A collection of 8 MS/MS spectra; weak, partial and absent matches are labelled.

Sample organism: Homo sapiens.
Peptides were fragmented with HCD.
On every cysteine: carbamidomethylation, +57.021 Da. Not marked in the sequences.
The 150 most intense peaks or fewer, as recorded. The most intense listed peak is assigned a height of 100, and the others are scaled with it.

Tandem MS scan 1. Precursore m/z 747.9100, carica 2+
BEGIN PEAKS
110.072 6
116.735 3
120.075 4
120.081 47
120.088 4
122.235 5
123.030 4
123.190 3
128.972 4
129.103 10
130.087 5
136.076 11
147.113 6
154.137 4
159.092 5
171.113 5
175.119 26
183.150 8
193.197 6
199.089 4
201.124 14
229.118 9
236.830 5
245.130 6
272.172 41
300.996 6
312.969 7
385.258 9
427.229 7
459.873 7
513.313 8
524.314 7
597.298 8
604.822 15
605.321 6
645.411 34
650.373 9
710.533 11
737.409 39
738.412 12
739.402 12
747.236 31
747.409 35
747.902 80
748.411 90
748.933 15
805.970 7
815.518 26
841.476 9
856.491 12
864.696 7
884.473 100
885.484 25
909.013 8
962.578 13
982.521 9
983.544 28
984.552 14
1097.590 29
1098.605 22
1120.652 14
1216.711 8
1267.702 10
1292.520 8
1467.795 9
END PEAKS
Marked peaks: 110.072 H immonium, 120.081 F immonium, 129.103 a2, 171.113 internal GL, 175.119 y1, 272.172 y2, 385.258 y3, 513.313 y4, 604.822 y10-NH3++, 605.321 y10-NH3++ isotope, 650.373 y5, 737.409 y6, 738.412 y6 isotope, 739.402 precursor-NH3++, 884.473 y7, 885.484 y7 isotope, 982.521 b9, 983.544 y8, 984.552 y8 isotope, 1097.590 y9
ID: VGLQNVFSHQLPR
Match confidence: highly likely, 90%
Other candidates: -
Molecular formula: C67H107N21O18
Calculated mass: 1493.8103 Da
Mass error: -3.2 ppm
Precursor neutral mass: 1493.805 Da

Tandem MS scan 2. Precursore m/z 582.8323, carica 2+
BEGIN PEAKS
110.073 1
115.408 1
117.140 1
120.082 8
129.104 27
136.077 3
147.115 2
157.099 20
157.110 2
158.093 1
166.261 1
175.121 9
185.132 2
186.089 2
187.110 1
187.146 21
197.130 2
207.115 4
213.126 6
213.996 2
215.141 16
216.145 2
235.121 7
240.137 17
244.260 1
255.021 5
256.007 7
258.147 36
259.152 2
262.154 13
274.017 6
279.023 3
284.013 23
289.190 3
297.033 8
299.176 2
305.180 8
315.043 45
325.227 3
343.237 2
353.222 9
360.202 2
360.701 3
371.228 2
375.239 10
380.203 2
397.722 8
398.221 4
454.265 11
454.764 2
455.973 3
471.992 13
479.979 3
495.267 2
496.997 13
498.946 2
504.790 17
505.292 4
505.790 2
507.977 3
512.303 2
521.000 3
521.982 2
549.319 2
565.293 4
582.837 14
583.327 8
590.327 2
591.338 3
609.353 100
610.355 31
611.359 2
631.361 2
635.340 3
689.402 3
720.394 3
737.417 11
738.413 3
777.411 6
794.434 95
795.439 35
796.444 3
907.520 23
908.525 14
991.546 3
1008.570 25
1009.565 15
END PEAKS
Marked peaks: 110.073 H immonium, 129.104 a2, 157.099 b2, 157.110 y1-H2O, 158.093 y1-NH3, 175.121 y1, 186.089 internal GQ, 187.146 internal TL-CO, 197.130 internal TL-H2O, 215.141 internal TL, 216.145 internal TL isotope, 235.121 internal PH, 240.137 b3-H2O, 258.147 b3, 259.152 b3 isotope, 262.154 y2, 299.176 internal LGQ, 305.180 y5++, 343.237 a4, 353.222 b4-H2O, 360.202 y6-H2O++, 360.701 y6-NH3++, 371.228 b4, 375.239 y3, 397.722 y7++, 398.221 y7++ isotope, 454.265 y8++, 454.764 y8++ isotope, 504.790 y9++, 505.292 y9++ isotope, 505.790 y9++ 2nd isotope, 512.303 y4, 582.837 precursor++, 591.338 y5-H2O, 609.353 y5, 610.355 y5 isotope, 611.359 y5 2nd isotope, 737.417 y6, 777.411 y7-NH3, 794.434 y7, 795.439 y7 isotope, 796.444 y7 2nd isotope, 907.520 y8, 908.525 y8 isotope, 991.546 y9-NH3, 1008.570 y9, 1009.565 y9 isotope
ID: GVTLGQPHLSR
Match confidence: almost certain, 99%
Other candidates: -
Molecular formula: C50H85N17O15
Calculated mass: 1163.6411 Da
Mass error: +7.7 ppm
Precursor neutral mass: 1163.650 Da

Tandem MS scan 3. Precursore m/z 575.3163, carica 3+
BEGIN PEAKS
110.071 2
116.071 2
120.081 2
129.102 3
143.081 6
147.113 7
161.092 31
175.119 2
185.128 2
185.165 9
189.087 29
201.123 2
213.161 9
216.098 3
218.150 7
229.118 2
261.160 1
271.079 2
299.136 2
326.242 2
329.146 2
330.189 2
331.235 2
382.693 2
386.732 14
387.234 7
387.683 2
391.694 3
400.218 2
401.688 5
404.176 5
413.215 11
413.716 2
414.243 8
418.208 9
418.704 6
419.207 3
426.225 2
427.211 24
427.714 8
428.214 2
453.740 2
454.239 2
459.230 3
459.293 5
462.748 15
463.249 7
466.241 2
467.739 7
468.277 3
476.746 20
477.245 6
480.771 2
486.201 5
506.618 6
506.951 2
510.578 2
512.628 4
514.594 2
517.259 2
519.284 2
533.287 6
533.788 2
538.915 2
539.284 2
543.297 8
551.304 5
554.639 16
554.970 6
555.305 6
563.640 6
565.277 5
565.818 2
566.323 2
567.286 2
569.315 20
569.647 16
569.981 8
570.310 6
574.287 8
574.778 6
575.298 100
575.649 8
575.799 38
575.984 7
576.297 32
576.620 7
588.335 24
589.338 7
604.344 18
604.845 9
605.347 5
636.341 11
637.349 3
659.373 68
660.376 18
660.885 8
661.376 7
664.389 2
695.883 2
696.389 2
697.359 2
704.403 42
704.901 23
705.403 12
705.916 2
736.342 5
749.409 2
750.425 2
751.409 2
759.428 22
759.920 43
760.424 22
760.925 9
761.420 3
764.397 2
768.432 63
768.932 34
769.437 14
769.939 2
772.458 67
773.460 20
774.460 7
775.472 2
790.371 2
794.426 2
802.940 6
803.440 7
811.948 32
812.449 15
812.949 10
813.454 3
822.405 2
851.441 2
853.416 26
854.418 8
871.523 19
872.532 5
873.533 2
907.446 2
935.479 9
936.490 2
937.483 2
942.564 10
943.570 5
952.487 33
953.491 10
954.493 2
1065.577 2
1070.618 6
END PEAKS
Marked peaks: 110.071 H immonium, 129.102 y1-H2O, 147.113 y1, 161.092 a2, 185.128 internal IA, 185.165 internal VI-CO, 189.087 b2, 201.123 y2-NH3, 213.161 internal VI, 216.098 internal SQ, 218.150 y2, 299.136 b3-H2O, 329.146 internal AEQ, 330.189 y6++, 331.235 y3, 382.693 b7-H2O++, 386.732 y7++, 387.234 y7++ isotope, 391.694 b7++, 404.176 b4, 418.208 b8-H2O++, 418.704 b8-NH3++, 419.207 b8-NH3++ isotope, 427.211 b8++, 427.714 b8++ isotope, 428.214 b8++ 2nd isotope, 459.293 y4, 466.241 internal QSIH, 467.739 b9-H2O++, 476.746 b9++, 477.245 b9++ isotope, 517.259 b5, 533.287 b10++, 533.788 b10++ isotope, 569.315 precursor-H2O+++, 569.647 precursor-H2O+++ isotope, 569.981 precursor-H2O+++ 2nd isotope, 588.335 y5, 589.338 y5 isotope, 604.344 y11++, 604.845 y11++ isotope, 605.347 y11++ 2nd isotope, 659.373 y6, 660.376 y6 isotope, 661.376 y6 2nd isotope, 695.883 y13-NH3++, 696.389 y13-NH3++ isotope, 697.359 b13++, 704.403 y13++, 704.901 y13++ isotope, 705.403 y13++ 2nd isotope, 759.428 y14-H2O++, 759.920 y14-NH3++, 760.424 y14-NH3++ isotope, 760.925 y14-NH3++ 2nd isotope, 761.420 y14-NH3++ 3rd isotope, 768.432 y14++, 768.932 y14++ isotope, 769.437 y14++ 2nd isotope, 769.939 y14++ 3rd isotope, 772.458 y7, 773.460 y7 isotope, 774.460 y7 2nd isotope, 802.940 y15-H2O++, 803.440 y15-NH3++, 811.948 y15++, 812.449 y15++ isotope, 812.949 y15++ 2nd isotope, 813.454 y15++ 3rd isotope, 853.416 b8, 854.418 b8 isotope, 871.523 y8, 872.532 y8 isotope, 873.533 y8 2nd isotope, 942.564 y9, 943.570 y9 isotope, 952.487 b9, 953.491 b9 isotope, 954.493 b9 2nd isotope, 1065.577 b10, 1070.618 y10
ID: TSQSIHQAVIAEQLAK
Match confidence: almost certain, 99%
Other candidates: -
Molecular formula: C74H126N22O25
Calculated mass: 1722.9264 Da
Mass error: +0.4 ppm
Precursor neutral mass: 1722.927 Da

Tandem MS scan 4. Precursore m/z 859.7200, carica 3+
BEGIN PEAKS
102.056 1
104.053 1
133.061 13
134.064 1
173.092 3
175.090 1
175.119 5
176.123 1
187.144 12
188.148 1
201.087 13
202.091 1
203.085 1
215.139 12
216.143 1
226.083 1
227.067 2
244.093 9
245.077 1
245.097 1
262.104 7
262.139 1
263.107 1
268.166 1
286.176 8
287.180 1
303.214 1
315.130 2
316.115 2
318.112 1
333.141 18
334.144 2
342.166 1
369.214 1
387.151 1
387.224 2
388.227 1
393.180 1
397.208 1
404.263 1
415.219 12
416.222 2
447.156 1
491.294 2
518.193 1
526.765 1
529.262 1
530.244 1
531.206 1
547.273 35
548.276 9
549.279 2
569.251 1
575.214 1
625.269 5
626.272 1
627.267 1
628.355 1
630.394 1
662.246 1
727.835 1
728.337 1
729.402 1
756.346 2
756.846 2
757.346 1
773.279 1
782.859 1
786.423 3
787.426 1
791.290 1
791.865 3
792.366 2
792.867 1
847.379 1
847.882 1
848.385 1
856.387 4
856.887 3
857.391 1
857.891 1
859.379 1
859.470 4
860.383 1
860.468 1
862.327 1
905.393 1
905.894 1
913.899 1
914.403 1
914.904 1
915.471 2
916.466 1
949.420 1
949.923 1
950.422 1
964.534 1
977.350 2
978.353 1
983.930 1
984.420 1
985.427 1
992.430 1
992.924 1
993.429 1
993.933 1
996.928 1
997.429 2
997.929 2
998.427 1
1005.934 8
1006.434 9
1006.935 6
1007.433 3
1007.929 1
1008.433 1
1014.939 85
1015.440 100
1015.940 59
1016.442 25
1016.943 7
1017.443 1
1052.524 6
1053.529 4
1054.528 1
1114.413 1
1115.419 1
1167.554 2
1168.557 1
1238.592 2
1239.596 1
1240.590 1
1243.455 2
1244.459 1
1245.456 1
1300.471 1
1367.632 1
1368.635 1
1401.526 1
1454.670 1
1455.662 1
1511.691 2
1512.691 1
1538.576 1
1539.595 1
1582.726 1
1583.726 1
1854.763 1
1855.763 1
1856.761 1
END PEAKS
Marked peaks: 102.056 E immonium, 104.053 M immonium, 173.092 internal EA-CO, 175.090 internal MA-CO, 175.119 y1, 176.123 y1 isotope, 201.087 internal EA, 202.091 internal EA isotope, 203.085 internal MA, 227.067 internal DE-H2O, 245.077 internal DE, 303.214 y2, 316.115 internal ADE, 318.112 internal MAD, 387.151 internal ADEA, 404.263 y3, 447.156 internal MADE, 491.294 y4, 526.765 y9++, 628.355 y5, 727.835 y13++, 728.337 y13++ isotope, 729.402 y6, 756.346 y14++, 756.846 y14++ isotope, 757.346 y14++ 2nd isotope, 782.859 y15-H2O++, 786.423 y7, 787.426 y7 isotope, 791.865 y15++, 792.366 y15++ isotope, 792.867 y15++ 2nd isotope, 847.379 y16-H2O++, 847.882 y16-H2O++ isotope, 848.385 y16-H2O++ 2nd isotope, 856.387 y16++, 856.887 y16++ isotope, 857.391 y16++ 2nd isotope, 857.891 y16++ 3rd isotope, 905.393 y17-NH3++, 905.894 y17-NH3++ isotope, 913.899 y17++, 914.403 y17++ isotope, 914.904 y17++ 2nd isotope, 915.471 y8, 949.420 y18++, 949.923 y18++ isotope, 950.422 y18++ 2nd isotope, 1005.934 y19-H2O++, 1006.434 y19-H2O++ isotope, 1006.935 y19-H2O++ 2nd isotope, 1007.433 y19-H2O++ 3rd isotope, 1014.939 y19++, 1015.440 y19++ isotope, 1015.940 y19++ 2nd isotope, 1016.442 y19++ 3rd isotope, 1052.524 y9, 1053.529 y9 isotope, 1054.528 y9 2nd isotope, 1167.554 y10, 1168.557 y10 isotope, 1238.592 y11, 1239.596 y11 isotope, 1240.590 y11 2nd isotope, 1367.632 y12, 1368.635 y12 isotope, 1454.670 y13, 1455.662 y13 isotope, 1511.691 y14, 1512.691 y14 isotope, 1582.726 y15, 1583.726 y15 isotope
ID: (ac)-KSYKMADEAGSEADHEGTHSTKR
Match confidence: highly likely, 90%
Other candidates: -
Molecular formula: C105H165N33O41S
Calculated mass: 2576.1561 Da
Mass error: -7.0 ppm
Precursor neutral mass: 2576.138 Da

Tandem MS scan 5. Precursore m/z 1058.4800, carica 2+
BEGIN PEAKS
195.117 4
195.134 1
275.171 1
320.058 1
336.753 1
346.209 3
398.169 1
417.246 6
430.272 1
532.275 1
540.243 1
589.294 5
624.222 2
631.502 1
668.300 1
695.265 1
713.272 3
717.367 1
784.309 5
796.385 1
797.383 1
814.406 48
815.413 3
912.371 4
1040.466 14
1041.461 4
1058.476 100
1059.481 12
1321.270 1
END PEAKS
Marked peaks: 275.171 y2, 346.209 y3, 398.169 internal DPQG, 417.246 y4, 532.275 y5, 540.243 internal PQGDAA, 589.294 y6, 797.383 y8-NH3, 814.406 y8, 815.413 y8 isotope, 1040.466 y10-H2O, 1041.461 y10-H2O isotope
ID: (ac)-CCLVPSSLVEDPQGDAAQK
Match confidence: highly likely, 90%
Other candidates: -
Molecular formula: C87H142N24O33S2
Calculated mass: 2114.9613 Da
Mass error: -7.5 ppm
Precursor neutral mass: 2114.945 Da

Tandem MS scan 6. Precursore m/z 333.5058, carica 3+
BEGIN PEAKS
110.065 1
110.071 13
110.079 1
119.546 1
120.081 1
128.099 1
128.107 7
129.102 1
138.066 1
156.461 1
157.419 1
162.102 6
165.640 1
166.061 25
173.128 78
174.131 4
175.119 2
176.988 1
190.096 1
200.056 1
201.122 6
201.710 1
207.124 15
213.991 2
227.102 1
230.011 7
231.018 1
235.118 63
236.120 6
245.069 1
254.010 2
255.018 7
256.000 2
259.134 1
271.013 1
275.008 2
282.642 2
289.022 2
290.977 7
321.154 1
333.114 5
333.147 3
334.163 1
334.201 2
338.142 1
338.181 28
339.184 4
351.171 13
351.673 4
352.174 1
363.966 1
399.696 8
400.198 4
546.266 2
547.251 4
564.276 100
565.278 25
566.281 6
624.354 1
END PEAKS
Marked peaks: 110.071 H immonium, 173.128 a2, 174.131 a2 isotope, 175.119 y1, 201.122 b2, 207.124 internal PH-CO, 227.102 internal PE, 235.118 internal PH, 236.120 internal PH isotope, 282.642 y4++, 321.154 y2-NH3, 338.181 y2, 339.184 y2 isotope, 351.171 y5++, 351.673 y5++ isotope, 352.174 y5++ 2nd isotope, 399.696 y6++, 400.198 y6++ isotope, 546.266 y4-H2O, 547.251 y4-NH3, 564.276 y4, 565.278 y4 isotope, 566.281 y4 2nd isotope
ID: SIPHPEYR
Match confidence: almost certain, 99%
Other candidates: -
Molecular formula: C45H67N13O13
Calculated mass: 997.4981 Da
Mass error: -2.6 ppm
Precursor neutral mass: 997.496 Da

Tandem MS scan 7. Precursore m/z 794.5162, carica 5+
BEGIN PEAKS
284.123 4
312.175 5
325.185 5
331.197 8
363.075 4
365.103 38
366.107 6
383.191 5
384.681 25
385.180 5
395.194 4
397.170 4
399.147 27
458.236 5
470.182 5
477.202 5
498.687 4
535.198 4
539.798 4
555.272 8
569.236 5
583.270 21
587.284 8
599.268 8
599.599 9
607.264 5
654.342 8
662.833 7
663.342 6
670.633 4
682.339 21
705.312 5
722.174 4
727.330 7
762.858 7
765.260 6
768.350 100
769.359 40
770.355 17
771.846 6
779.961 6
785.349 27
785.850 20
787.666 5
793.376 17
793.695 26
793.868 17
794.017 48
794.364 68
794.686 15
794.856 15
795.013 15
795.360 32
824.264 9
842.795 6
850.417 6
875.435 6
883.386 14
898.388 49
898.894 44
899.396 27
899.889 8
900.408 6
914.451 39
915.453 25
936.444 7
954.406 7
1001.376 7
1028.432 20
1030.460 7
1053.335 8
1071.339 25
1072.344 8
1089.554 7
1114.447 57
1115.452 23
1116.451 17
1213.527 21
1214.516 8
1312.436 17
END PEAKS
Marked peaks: 284.123 internal PEG, 312.175 y2, 325.185 internal GPGL, 383.191 internal PGLD, 384.681 y6++, 385.180 y6++ isotope, 399.147 internal PEGD, 583.270 internal PEGDAL, 599.268 y16+++, 599.599 y16+++ isotope, 607.264 y10++, 768.350 y6, 769.359 y6 isotope, 785.349 y14++, 785.850 y14++ isotope, 883.386 y7, 898.388 y16++, 898.894 y16++ isotope, 899.396 y16++ 2nd isotope, 954.406 y8, 1114.447 y9, 1115.452 y9 isotope, 1116.451 y9 2nd isotope, 1213.527 y10
ID: (ac)-DGWHCECSPGSCGPGLDCVPEGDALVCADPCQAHR
Match confidence: about even, 60%
Other candidates: -
Precursor neutral mass: 3967.545 Da

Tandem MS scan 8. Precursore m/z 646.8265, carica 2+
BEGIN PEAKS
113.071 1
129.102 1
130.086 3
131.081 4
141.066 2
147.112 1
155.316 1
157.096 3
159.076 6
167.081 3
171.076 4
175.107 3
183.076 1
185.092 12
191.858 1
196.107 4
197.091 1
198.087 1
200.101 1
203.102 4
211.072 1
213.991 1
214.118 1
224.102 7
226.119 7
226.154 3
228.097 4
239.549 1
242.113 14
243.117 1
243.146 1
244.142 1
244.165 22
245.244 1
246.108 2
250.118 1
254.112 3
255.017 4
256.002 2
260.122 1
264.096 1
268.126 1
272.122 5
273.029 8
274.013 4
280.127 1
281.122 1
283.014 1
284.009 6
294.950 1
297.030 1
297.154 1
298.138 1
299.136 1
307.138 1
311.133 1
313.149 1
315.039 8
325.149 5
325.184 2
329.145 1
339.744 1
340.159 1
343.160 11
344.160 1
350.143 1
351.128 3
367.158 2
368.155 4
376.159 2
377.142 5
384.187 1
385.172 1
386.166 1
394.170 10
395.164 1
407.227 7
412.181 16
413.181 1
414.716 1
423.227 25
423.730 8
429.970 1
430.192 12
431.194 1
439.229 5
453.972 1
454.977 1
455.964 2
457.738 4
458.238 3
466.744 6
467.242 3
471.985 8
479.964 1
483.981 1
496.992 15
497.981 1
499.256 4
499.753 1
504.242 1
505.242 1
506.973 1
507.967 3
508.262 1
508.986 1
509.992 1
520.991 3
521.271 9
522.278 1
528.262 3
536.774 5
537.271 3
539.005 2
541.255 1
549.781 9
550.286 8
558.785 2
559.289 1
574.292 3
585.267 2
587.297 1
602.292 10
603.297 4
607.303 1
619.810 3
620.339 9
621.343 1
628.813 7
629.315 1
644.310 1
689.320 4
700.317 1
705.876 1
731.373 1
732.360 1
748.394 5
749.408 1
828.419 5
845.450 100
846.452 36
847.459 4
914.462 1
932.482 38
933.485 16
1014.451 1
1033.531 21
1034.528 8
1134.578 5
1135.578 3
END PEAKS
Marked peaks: 129.102 y1-H2O, 130.086 y1-NH3, 131.081 a2, 141.066 b2-H2O, 147.112 y1, 157.096 internal SP-CO, 159.076 b2, 167.081 internal SP-H2O, 175.107 internal TT-CO, 185.092 internal SP, 203.102 internal TT, 214.118 internal VN, 226.119 internal PQ, 226.154 y2-H2O, 242.113 b3-H2O, 243.117 b3-H2O isotope, 244.165 y2, 260.122 b3, 313.149 internal SPQ, 325.184 internal PQV, 343.160 b4-H2O, 344.160 b4-H2O isotope, 407.227 y3, 414.716 y7-NH3++, 423.227 y7++, 423.730 y7++ isotope, 430.192 b5-H2O, 431.194 b5-H2O isotope, 439.229 internal PQVN, 457.738 y8-H2O++, 458.238 y8-H2O++ isotope, 466.744 y8++, 467.242 y8++ isotope, 504.242 y4-NH3, 505.242 internal QVNY, 508.262 y9-H2O++, 521.271 y4, 522.278 y4 isotope, 558.785 y10-H2O++, 559.289 y10-H2O++ isotope, 602.292 internal PQVNY, 603.297 internal PQVNY isotope, 620.339 y5, 621.343 y5 isotope, 731.373 y6-NH3, 748.394 y6, 828.419 y7-NH3, 845.450 y7, 846.452 y7 isotope, 847.459 y7 2nd isotope, 932.482 y8, 933.485 y8 isotope, 1033.531 y9, 1034.528 y9 isotope, 1134.578 y10, 1135.578 y10 isotope
ID: GTTTSPQVNYPK
Match confidence: almost certain, 99%
Other candidates: -
Molecular formula: C56H89N15O20
Calculated mass: 1291.6408 Da
Mass error: -1.8 ppm
Precursor neutral mass: 1291.638 Da